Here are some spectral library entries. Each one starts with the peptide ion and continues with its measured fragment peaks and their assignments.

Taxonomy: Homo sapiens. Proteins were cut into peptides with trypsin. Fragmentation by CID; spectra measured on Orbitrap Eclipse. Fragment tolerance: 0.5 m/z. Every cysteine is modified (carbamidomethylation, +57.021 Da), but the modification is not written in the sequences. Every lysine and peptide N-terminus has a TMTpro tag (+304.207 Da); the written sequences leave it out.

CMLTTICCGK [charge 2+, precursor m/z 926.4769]
'418.37' '6'; '437.24' '6' [a1]; '451.39' '8' [y1]; '465.26' '20' [b1]; '508.35' '25' [y2]
'509.30' '11' [y2 isotope]; '548.31' '14'; '596.34' '18' [b2]; '597.27' '9' [b2 isotope]; '668.34' '38' [y3]
'669.32' '7' [y3 isotope]; '680.15' '7'; '681.45' '25' [a3]; '682.30' '7'; '709.36' '64' [b3]
'710.41' '30' [b3 isotope]; '711.24' '7'; '774.86' '17'; '775.99' '7'; '792.45' '8' [b4-H2O]
'810.41' '43' [b4]; '811.45' '30'; '812.56' '22'; '828.39' '85' [y4]; '829.46' '54' [y4 isotope]
'830.41' '7'; '832.56' '8'; '834.66' '13'; '845.72' '7'; '849.26' '11'
'852.44' '8'; '860.54' '7'; '865.27' '9'; '867.73' '10'; '872.55' '12'
'878.20' '12'; '881.32' '34'; '881.96' '7'; '883.46' '8' [a5]; '885.38' '7'
'886.21' '15'; '891.15' '8'; '892.40' '24'; '893.49' '29' [b5-H2O]; '894.32' '9' [b5-H2O isotope]
'895.57' '19'; '901.70' '7'; '903.62' '15'; '904.80' '15'; '908.63' '23'
'909.48' '12'; '911.49' '17' [b5]; '912.39' '13' [b5 isotope]; '917.30' '6'; '918.05' '16'
'940.76' '6'; '941.47' '19' [y5]; '942.45' '17'; '959.38' '9'; '998.87' '6'
'1005.26' '6'; '1006.48' '25' [b6-H2O]; '1007.53' '9' [b6-H2O isotope]; '1008.49' '8'; '1024.58' '32' [b6]
'1025.50' '10'; '1042.58' '49' [y6]; '1043.57' '21' [y6 isotope]; '1054.36' '6'; '1143.57' '70' [y7]
'1144.59' '43' [y7 isotope]; '1145.55' '9'; '1157.64' '9'; '1184.63' '13' [b7]; '1185.65' '19'
'1256.50' '13'; '1257.63' '21'; '1311.82' '13'; '1344.69' '11' [b8]; '1345.64' '11' [b8 isotope]
'1387.81' '19' [y9]; '1388.63' '17' [y9 isotope]; '1389.75' '14'; '1401.67' '6' [b9]; '1548.72' '7'
'1620.85' '6'; '1621.53' '8'; '1622.81' '9'; '1623.79' '13'; '1678.94' '10'
'1690.79' '10'; '1691.81' '43'; '1692.82' '30'; '1693.83' '35'; '1694.77' '53'
'1695.76' '61'; '1696.81' '100'; '1697.84' '80'; '1698.85' '62'; '1699.80' '13'
Est. probability: 99%

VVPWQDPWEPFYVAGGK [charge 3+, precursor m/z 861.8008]
'367.88' '12'; '408.17' '4'; '413.17' '4'; '451.30' '16' [y1]; '452.43' '3' [y1 isotope]
'472.89' '15'; '503.37' '16' [b2]; '504.36' '3' [b2 isotope]; '507.31' '7'; '508.35' '17' [y2]
'509.43' '4' [y2 isotope]; '546.53' '9'; '564.53' '6'; '565.37' '35' [y3]; '566.32' '7' [y3 isotope]
'571.99' '16' [y8^2+]; '578.30' '7'; '580.32' '3'; '603.47' '3'; '635.38' '5'
'636.41' '31' [y4]; '637.39' '11' [y4 isotope]; '657.09' '3'; '689.89' '7'; '715.39' '7'
'716.46' '3'; '717.39' '4'; '721.59' '8'; '732.39' '3'; '733.43' '3'
'734.47' '37'; '735.49' '21' [y5]; '736.44' '5' [y5 isotope]; '738.53' '3'; '747.33' '7'
'778.12' '10' [y11^2+]; '779.31' '3'; '780.30' '5'; '791.44' '4'; '796.56' '9'
'797.98' '3'; '811.64' '6'; '812.58' '6'; '814.04' '4'; '818.30' '6'
'819.72' '8'; '820.63' '100'; '821.46' '15'; '822.38' '4'; '824.60' '4'
'825.86' '3'; '827.06' '6'; '831.28' '4'; '834.57' '4'; '835.60' '6' [y12^2+]
'839.75' '8'; '843.50' '6' [b11^2+]; '844.32' '5'; '846.59' '4'; '847.56' '4'
'906.49' '11'; '907.56' '4'; '908.66' '3'; '914.62' '6' [b5]; '915.59' '5'
'917.03' '8'; '925.29' '19' [b12^2+]; '926.14' '16'; '939.42' '6'; '940.37' '4'
'944.56' '45'; '945.56' '19'; '946.59' '5'; '965.61' '3'; '974.72' '37' [b13^2+]
'975.61' '6'; '993.66' '5'; '1002.89' '3'; '1010.22' '25' [b14^2+]; '1011.04' '8'
'1029.57' '12' [b6]; '1030.57' '4' [b6 isotope]; '1038.71' '13' [b15^2+]; '1039.71' '4'; '1041.20' '4' [y15^2+]
'1067.26' '7'; '1068.15' '3'; '1091.65' '4'; '1092.67' '4'; '1142.65' '12' [y8]
'1143.66' '8' [y8 isotope]; '1150.65' '3'; '1441.74' '28' [b9]; '1442.68' '20' [b9 isotope]; '1443.66' '4'
'1492.84' '6'; '1493.80' '3'; '1516.76' '3'; '1639.85' '7'; '1640.82' '5'
Est. probability: 99%

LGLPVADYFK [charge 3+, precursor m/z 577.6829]
'251.14' '1'; '283.18' '1'; '299.86' '2'; '323.37' '2'; '343.36' '5'
'350.20' '1'; '355.11' '2'; '356.11' '2'; '381.37' '7' [y3^2+]; '383.22' '11'
'384.24' '3'; '388.32' '1'; '392.93' '10' [b5^2+]; '428.46' '14' [b6^2+]; '429.45' '1'
'438.82' '4' [y4^2+]; '439.85' '1'; '450.40' '4'; '451.39' '84' [y1]; '452.34' '16' [y1 isotope]
'453.33' '2'; '465.46' '3'; '474.40' '8' [y5^2+]; '475.42' '1'; '479.17' '1'
'485.17' '1'; '486.02' '48' [b7^2+]; '487.44' '1'; '496.23' '17'; '497.40' '2'
'512.28' '2'; '518.31' '2'; '546.28' '3'; '547.24' '1'; '548.47' '1'
'550.29' '1'; '552.55' '1'; '553.58' '20'; '554.42' '3'; '555.66' '1'
'560.36' '6' [a3]; '561.34' '16'; '563.57' '2'; '565.64' '2'; '566.63' '3'
'567.60' '74' [b8^2+]; '569.05' '3'; '569.79' '5'; '588.38' '27' [b3]; '589.40' '7' [b3 isotope]
'590.39' '1'; '597.51' '4'; '598.43' '100' [y2]; '599.40' '29' [y2 isotope]; '600.40' '3'
'618.02' '3'; '627.07' '3'; '632.07' '8'; '640.22' '2'; '641.12' '84' [b9^2+]
'641.97' '13'; '647.30' '2'; '648.37' '1'; '693.39' '1'; '761.45' '6' [y3]
'762.49' '2' [y3 isotope]; '784.50' '12' [b5]; '785.49' '5' [b5 isotope]; '855.54' '5' [b6]; '856.55' '2' [b6 isotope]
'876.47' '5' [y4]; '877.44' '3' [y4 isotope]; '878.47' '2'; '947.47' '2' [y5]; '970.60' '37' [b7]
'971.60' '18' [b7 isotope]; '972.63' '4'; '991.52' '2'; '1133.64' '4' [b8]; '1134.66' '2' [b8 isotope]
Est. probability: 99%